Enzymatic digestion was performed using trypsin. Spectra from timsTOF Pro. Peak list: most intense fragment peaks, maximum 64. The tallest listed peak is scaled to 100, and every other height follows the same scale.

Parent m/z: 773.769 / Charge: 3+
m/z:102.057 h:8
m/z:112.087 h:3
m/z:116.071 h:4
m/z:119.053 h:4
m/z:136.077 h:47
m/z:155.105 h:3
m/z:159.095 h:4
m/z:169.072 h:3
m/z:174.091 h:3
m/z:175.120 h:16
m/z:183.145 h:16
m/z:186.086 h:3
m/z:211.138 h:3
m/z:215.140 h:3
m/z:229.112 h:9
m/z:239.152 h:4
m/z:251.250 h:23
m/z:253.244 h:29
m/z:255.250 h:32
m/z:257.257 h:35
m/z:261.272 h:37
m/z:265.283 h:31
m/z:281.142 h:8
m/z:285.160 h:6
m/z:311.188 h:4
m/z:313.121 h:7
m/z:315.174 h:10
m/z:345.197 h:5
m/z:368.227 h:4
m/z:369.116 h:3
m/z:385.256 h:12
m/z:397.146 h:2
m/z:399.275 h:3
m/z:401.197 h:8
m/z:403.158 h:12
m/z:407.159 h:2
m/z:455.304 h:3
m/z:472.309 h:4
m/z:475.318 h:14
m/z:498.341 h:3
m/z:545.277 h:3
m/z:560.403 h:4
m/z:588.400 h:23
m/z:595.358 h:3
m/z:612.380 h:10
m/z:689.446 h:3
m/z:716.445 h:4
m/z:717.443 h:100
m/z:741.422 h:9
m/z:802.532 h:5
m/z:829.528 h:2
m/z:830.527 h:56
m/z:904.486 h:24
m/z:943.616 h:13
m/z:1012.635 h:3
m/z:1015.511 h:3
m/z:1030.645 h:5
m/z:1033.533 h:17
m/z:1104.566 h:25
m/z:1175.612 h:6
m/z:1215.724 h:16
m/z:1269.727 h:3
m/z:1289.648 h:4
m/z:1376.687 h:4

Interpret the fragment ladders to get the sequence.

The precursor ion at m/z 773.769 carries charge 3+, so its neutral mass is 2318.285 Da.

y fragments, read from the C-terminus, starting with one water and one proton (19.018):
y1 175.120: +156.102 = R
y3 385.256: +210.136 = maybe L/I + P; order not shown
y4 498.341: +113.085 = L/I
y5 612.380: +114.039 = N
y6 741.422: +129.042 = E
y7 904.486: +163.064 = Y
y8 1033.533: +129.047 = E
y9 1104.566: +71.033 = A
y10 1175.612: +71.046 = A
y11 1289.648: +114.036 = N
y12 1376.687: +87.039 = S
Beyond the last y ion, up to the whole peptide (MH+): 942.61 = an open gap

b ladder as read from the N-terminus, with a proton (1.007) as the base:
b2 475.318: +474.311 = maybe A + V, or G + L/I, after taking off the terminal +304.21; order not shown
b3 588.400: +113.082 = L/I
b4 717.443: +129.043 = E
b5 830.527: +113.084 = L/I
b6 943.616: +113.089 = L/I
b7 1030.645: +87.029 = S
b9 1215.724: +185.079 = maybe A + N, or G + Q; order not shown

Reading, N- to C-terminus: (474.311 Da)LELLSNAAEYENL(210.136 Da)R (unresolved stretches are given as masses). Leu and Ile weigh the same, so both are written L.

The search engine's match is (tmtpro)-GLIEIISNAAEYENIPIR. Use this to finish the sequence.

The gap of 474.311 is (tmtpro)-GL, calculated 474.313.
The gap of 210.136 is PI, calculated 210.137.
The whole peptide comes to 2318.281 Da, against 2318.285 measured.

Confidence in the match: very strong
Assignments: 112.087 immonium R-NH3; 136.077 immonium Y; 175.120 y(1); 186.086 int. NA; 368.227 y(3)-NH3; 385.256 y(3); 475.318 b(2); 498.341 y(4); 560.403 a(3); 588.400 b(3); 595.358 y(5)-NH3; 612.380 y(5); 689.446 a(4); 717.443 b(4); 741.422 y(6); 802.532 a(5); 830.527 b(5); 904.486 y(7); 943.616 b(6); 1012.635 b(7)-H2O; 1015.511 y(8)-H2O; 1030.645 b(7); 1033.533 y(8); 1104.566 y(9); 1175.612 y(10); 1215.724 b(9); 1269.727 b(10)-NH3; 1289.648 y(11); 1376.687 y(12)